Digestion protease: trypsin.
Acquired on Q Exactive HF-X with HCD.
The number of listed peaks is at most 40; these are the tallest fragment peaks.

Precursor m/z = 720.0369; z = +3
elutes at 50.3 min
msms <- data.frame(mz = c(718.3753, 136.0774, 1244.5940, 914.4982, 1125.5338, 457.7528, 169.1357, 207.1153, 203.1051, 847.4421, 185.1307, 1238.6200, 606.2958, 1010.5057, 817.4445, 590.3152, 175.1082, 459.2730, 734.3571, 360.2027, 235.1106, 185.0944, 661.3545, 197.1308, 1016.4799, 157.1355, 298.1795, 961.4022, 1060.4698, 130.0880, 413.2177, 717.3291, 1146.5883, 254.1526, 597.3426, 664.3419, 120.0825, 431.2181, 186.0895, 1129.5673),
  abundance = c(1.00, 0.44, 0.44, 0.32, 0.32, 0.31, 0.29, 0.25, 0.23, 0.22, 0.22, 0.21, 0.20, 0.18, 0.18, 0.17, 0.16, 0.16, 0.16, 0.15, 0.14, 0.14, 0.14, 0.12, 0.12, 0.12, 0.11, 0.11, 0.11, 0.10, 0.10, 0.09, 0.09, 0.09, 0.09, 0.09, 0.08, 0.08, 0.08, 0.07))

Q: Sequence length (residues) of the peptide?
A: A total of 20 residues.

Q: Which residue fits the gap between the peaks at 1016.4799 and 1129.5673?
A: It works out to 113.0874, which fits leucine or isoleucine (L/I) (residue mass 113.0841).

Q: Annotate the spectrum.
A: 136.0774 [immonium Y]; 157.1355 [a2]; 169.1357 [int(PV-CO)]; 185.1307 [b2]; 186.0895 [int(GQ)]; 197.1308 [int(PV)]; 254.1526 [int(PVG)]; 360.2027 [y3]; 457.7528 [y9++]; 459.2730 [y4]; 590.3152 [y5]; 661.3545 [y6]; 718.3753 [y7]; 817.4445 [y8]; 914.4982 [y9]; 1016.4799 [b9]; 1129.5673 [b10]; 1244.5940 [b11]

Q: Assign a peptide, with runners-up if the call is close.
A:
1. IAVYTHDTDLDPVGAMVGQR [0.99]
Probable co-eluting peptide: TTLDYLQGSWEK (2+, m/z 720.86): 203.1051 [b2]; 431.2181 [b4]; 606.2958 [y5]; 734.3571 [y6]; 847.4421 [y7]; 1010.5057 [y8]; 1125.5338 [y9]; 1238.6200 [y10]